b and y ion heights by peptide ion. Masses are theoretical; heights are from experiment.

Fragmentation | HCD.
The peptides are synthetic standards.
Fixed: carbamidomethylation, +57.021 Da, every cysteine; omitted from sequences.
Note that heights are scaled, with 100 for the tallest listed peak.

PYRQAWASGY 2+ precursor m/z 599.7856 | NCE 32
- 182.0812, 100 y1
- 239.1026, 51 y2
- 261.1234, 2 b2
- 308.6637, 4 b5++
- 326.1347, 18 y3
- 397.1718, 5 y4
- 401.7034, 22 b6++
- 417.2245, 10 b3
- 437.2219, 22 b7++
- 480.7379, 9 b8++
- 509.2487, 7 b9++
- 545.2831, 6 b4
- 583.2511, 2 y5
- 616.3202, 26 b5
- 802.3995, 32 b6
- 873.4366, 39 b7
- 938.4479, 6 y8
- 960.4686, 16 b8
- 1017.4901, 15 b9
- 1101.5112, 8 y9

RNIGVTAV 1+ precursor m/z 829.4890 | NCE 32
- 271.1513, 79 b2
- 290.1711, 21 y3
- 384.2354, 49 b3
- 441.2568, 29 b4
- 540.3253, 32 b5
- 641.3729, 46 b6
- 712.4100, 100 b7

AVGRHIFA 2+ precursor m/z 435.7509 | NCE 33
- 171.1128, 10 b2
- 228.1343, 1 b3
- 237.1234, 28 y2
- 261.1508, 18 b5++
- 317.6928, 12 b6++
- 384.2354, 28 b4
- 391.2270, 4 b7++
- 400.2323, 6 y7++
- 487.2664, 2 y4
- 521.2943, 100 b5
- 634.3784, 33 b6
- 700.3889, 52 y6
- 799.4573, 9 y7

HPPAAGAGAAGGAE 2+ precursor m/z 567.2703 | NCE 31
- 148.0604, 93 y1
- 219.0975, 54 y2
- 235.1190, 46 b2
- 276.1190, 21 y3
- 330.1666, 5 b8++
- 333.1405, 32 y4
- 365.6852, 35 b9++
- 401.2037, 41 b10++
- 403.2088, 8 b4
- 404.1776, 23 y5
- 429.7145, 72 b11++
- 458.2252, 100 b12++
- 474.2459, 13 b5
- 475.2147, 2 y6
- 493.7438, 29 b13++
- 531.2674, 14 b6
- 602.3045, 22 b7
- 659.3260, 23 b8
- 730.3631, 70 b9
- 801.4002, 59 b10
- 858.4217, 32 b11
- 899.4218, 13 y12
- 915.4431, 72 b12
- 986.4802, 41 b13

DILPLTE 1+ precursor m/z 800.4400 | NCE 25
- 229.1183, 5 b2
- 249.1081, 6 y2
- 342.2024, 5 b3
- 439.2551, 4 b4
- 459.2449, 100 y4
- 552.3392, 2 b5
- 572.3290, 5 y5
- 653.3868, 2 b6